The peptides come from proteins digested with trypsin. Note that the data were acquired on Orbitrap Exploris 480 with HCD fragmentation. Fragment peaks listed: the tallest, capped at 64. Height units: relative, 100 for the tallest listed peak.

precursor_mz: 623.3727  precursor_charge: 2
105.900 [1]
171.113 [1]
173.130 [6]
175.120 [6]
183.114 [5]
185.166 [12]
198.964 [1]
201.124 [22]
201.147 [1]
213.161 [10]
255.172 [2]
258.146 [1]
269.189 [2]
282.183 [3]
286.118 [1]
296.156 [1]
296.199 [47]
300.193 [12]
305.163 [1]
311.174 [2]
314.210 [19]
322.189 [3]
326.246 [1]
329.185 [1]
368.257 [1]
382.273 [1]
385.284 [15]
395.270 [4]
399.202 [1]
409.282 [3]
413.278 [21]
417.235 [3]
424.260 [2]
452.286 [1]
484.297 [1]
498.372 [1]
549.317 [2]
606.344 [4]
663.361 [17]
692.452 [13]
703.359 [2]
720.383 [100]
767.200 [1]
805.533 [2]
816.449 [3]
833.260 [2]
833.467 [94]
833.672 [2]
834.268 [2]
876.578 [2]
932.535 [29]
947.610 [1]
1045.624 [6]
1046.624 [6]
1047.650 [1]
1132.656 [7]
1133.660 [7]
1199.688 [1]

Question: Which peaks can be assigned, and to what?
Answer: [(175.120, "y1"), (322.189, "y2"), (549.317, "y4"), (606.344, "y5"), (663.361, "y6"), (720.383, "y7"), (833.467, "y8"), (417.235, "y8 2+"), (932.535, "y9"), (1045.624, "y10"), (1132.656, "y11"), (201.124, "b2"), (314.210, "b3"), (413.278, "b4"), (305.163, "y2-NH3"), (703.359, "y7-NH3"), (816.449, "y8-NH3"), (183.114, "b2-H2O"), (296.199, "b3-H2O"), (395.270, "b4-H2O"), (173.130, "a2"), (385.284, "a4"), (171.113, "internal IG"), (185.166, "internal LV-CO"), (213.161, "internal LV"), (282.183, "internal SLV-H2O"), (286.118, "internal GGGN"), (300.193, "internal SLV"), (326.246, "internal LVI"), (1046.624, "y10 isotope"), (1133.660, "y11 isotope")]

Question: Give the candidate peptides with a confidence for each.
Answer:
  ISLVIGGGNIFR [99%]

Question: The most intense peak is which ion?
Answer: The ion observed at m/z 720.383 is y7. It represents the last 7 residues (GGGNIFR), charge 1+.

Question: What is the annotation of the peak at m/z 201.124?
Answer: That's b2 at m/z 201.124, in other words the first 2 residues (IS), charge 1+.

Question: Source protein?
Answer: Uridylate kinase (pyrH, A0A4P6HH07, Solidesulfovibrio carbinolicus), residues 48 to 59.